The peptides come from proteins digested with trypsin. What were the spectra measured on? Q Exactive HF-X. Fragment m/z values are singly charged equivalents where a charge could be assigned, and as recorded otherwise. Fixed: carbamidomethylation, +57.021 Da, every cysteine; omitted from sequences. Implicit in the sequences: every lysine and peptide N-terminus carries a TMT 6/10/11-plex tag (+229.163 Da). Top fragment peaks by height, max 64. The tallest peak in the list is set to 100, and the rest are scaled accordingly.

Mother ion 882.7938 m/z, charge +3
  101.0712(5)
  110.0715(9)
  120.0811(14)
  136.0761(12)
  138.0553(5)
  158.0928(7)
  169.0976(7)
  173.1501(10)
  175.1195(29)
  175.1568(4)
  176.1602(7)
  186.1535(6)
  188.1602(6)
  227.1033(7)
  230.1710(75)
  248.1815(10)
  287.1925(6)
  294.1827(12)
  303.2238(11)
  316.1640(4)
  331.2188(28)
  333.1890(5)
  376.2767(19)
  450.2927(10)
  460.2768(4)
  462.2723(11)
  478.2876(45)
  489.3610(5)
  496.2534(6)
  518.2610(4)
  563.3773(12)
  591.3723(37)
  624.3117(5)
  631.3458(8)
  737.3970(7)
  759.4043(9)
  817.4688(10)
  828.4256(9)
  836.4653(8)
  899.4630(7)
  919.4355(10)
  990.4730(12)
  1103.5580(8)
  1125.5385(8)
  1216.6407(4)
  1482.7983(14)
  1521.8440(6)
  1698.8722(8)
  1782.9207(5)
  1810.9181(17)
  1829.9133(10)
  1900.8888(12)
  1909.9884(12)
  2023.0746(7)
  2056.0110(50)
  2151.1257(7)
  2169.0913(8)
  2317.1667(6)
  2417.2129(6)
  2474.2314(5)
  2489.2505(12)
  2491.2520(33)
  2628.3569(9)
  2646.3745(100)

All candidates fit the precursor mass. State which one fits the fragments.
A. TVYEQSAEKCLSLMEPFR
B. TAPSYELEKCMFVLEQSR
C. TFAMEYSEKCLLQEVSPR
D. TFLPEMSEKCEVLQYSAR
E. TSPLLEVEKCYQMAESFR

TFLPEMSEKCEVLQYSAR (D).

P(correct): 99%
Explained peaks:
- 101.0712: Q immonium
- 120.0811: F immonium
- 136.0761: Y immonium
- 158.0928: y1-NH3
- 175.1195: y1
- 227.1033: internal PE
- 230.1710: tag ion
- 303.2238: a1
- 316.1640: y3-NH3
- 331.2188: b1
- 333.1890: y3
- 450.2927: a2
- 460.2768: b2-H2O
- 478.2876: b2
- 496.2534: y4
- 563.3773: a3
- 591.3723: b3
- 624.3117: y5
- 737.3970: y6
- 817.4688: b5
- 836.4653: y7
- 1125.5385: y9
- 1482.7983: y10
- 1521.8440: b9
- 1698.8722: y12
- 1782.9207: a11
- 1810.9181: b11
- 1829.9133: y13
- 1909.9884: b12
- 2023.0746: b13
- 2056.0110: y15
- 2151.1257: b14
- 2169.0913: y16
- 2646.3745: parent